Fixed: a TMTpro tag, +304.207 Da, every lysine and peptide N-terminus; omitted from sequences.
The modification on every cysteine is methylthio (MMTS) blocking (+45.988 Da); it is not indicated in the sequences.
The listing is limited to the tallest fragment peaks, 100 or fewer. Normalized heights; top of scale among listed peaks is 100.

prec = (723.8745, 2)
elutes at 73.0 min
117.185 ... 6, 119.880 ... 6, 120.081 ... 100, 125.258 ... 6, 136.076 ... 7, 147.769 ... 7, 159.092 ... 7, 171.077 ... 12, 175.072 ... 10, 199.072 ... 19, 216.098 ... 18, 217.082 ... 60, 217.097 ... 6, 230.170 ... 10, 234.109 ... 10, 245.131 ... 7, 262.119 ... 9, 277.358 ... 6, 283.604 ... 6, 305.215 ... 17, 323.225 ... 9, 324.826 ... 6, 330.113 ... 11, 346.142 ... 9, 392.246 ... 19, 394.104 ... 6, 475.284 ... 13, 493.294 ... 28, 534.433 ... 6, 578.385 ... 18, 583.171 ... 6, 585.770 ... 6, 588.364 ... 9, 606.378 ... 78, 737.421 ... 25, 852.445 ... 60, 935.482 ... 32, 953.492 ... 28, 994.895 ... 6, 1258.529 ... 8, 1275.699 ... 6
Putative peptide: STLMDTLFNT
Reliability: near certain, 99%
Modifications: only the fixed ones
Theoretical neutral mass: 1445.7397 Da
Mass error: -3.6 ppm
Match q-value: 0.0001
Cleavage: one end was not made by the enzyme
Annotated peaks: immonium F 120.08; y2-H2O 216.10; y2-NH3 217.08; y2 234.11; int. LM 245.13; int. FN 262.12; intact tag 305.22; b1 392.25; b2-H2O 475.28; b2 493.29; a3 578.39; b3-H2O 588.36; b3 606.38; b4 737.42; b5 852.45; b6-H2O 935.48; b6 953.49

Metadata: The sample comes from Homo sapiens. The sample: strain: LNCaP; material: nuclear lysate. Digestion: trypsin. Recorded with HCD fragmentation (instrument: Orbitrap Exploris 480).